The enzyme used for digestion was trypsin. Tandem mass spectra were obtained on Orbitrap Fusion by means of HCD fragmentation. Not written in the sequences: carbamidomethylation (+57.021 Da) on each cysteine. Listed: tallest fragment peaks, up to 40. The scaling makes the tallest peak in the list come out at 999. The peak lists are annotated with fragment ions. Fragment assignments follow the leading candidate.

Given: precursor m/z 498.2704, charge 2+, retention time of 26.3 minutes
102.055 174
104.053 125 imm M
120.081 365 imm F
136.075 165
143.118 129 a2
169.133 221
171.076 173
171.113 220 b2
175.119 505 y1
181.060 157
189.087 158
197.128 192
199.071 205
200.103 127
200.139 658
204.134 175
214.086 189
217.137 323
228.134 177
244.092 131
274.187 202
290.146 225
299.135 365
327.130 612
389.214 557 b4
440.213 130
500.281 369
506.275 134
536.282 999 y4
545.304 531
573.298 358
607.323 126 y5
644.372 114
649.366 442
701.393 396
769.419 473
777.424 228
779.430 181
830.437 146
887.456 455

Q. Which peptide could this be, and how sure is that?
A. VAAFAM[Oxidation]TLR - 0.98